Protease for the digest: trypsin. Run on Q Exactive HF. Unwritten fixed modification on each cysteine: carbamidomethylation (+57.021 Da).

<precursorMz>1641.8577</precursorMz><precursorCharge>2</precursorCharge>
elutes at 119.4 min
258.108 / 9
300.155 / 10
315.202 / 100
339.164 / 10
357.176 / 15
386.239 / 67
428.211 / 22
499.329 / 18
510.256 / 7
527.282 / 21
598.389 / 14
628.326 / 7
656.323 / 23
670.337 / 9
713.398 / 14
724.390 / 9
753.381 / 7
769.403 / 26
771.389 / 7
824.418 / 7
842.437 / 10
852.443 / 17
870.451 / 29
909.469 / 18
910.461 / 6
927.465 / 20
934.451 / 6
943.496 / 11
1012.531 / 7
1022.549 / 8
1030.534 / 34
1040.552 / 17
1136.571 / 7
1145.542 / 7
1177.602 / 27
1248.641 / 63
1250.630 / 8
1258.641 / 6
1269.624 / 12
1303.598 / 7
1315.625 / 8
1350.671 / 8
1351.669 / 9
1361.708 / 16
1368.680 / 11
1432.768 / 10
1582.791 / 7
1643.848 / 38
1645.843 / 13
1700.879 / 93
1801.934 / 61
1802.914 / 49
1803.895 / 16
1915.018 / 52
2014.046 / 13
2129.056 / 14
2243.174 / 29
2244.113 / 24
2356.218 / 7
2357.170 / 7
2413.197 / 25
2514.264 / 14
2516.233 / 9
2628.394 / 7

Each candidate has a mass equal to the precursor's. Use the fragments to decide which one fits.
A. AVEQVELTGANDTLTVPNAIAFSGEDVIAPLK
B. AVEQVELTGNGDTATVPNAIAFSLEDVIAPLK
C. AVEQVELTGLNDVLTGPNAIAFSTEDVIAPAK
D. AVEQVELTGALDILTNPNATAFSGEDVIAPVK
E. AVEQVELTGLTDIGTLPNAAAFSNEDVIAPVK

The answer is AVEQVELTGLNDVLTGPNAIAFSTEDVIAPAK, option C. Matched ions (b and y): 9 for A, 9 for B, 28 for C, 10 for D and 12 for E.

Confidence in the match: high, 99%
Identified fragments:
| m/z | ion |
|---|---|
| 315.20 | y3 |
| 1700.88 | y17 |
| 386.24 | y4 |
| 1248.64 | y12 |
| 1801.93 | y18 |
| 1915.02 | y19 |
| 1643.85 | y16 |
| 1030.53 | y10 |
| 870.45 | b8 |
| 2243.17 | y22 |
| 1177.60 | y11 |
| 769.40 | b7 |
| 656.32 | b6 |
| 428.21 | b4 |
| 527.28 | b5 |
| 927.47 | b9 |
| 909.47 | b9-H2O |
| 499.33 | y5 |
| 852.44 | b8-H2O |
| 1040.55 | b10 |
| 1361.71 | y13 |
| 357.18 | int(VEQ) |
| 598.39 | y6 |
| 2129.06 | y21 |
| 2514.26 | y25 |
| 2014.05 | y20 |
| 1269.62 | b12 |
| 1368.68 | b13 |
| 943.50 | y9 |
| 842.44 | y17-NH3++ |
| 1432.77 | y14 |
| 300.16 | b3 |
| 339.16 | int(VEQ-H2O) |
| 1351.67 | b13-NH3 |
| 258.11 | int(EQ) |
| 1022.55 | b10-H2O |
| 1350.67 | b13-H2O |
| 2356.22 | y23 |
| 628.33 | a6 |
| 1136.57 | b11-H2O |
| 510.26 | b5-NH3 |
| 1582.79 | b15 |
| 1012.53 | y10-H2O |
| 910.46 | b9-NH3 |